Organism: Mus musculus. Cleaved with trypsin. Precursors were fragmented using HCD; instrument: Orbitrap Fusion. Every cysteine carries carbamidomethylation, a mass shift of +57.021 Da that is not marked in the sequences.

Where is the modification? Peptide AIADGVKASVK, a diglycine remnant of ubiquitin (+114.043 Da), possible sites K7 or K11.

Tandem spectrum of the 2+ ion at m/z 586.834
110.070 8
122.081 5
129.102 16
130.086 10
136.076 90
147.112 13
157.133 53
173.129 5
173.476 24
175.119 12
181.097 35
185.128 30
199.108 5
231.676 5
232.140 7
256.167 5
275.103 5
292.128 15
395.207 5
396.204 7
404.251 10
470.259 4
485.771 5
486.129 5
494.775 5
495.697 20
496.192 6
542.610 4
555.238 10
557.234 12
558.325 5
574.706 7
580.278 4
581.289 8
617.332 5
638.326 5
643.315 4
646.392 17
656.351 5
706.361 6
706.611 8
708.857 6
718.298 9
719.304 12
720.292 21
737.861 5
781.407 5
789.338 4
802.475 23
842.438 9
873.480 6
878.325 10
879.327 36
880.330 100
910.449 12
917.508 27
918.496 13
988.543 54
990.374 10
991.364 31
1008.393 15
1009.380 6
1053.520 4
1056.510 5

K7 carries the modification: AIADGVK[+114.0429]ASVK. What is seen for y(1) at 147.112 and y(4) at 404.251 fits K7 and does not fit K11.

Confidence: 0.99
Identified fragments:
129.102,y(1)-H2O
130.086,y(1)-NH3
147.112,y(1)
157.133,a(2)
185.128,b(2)
256.167,b(3)
404.251,y(4)
485.771,y(9)-H2O 2+
494.775,y(9) 2+
646.392,y(5)
802.475,y(7)
910.449,b(9)-NH3
917.508,y(8)
988.543,y(9)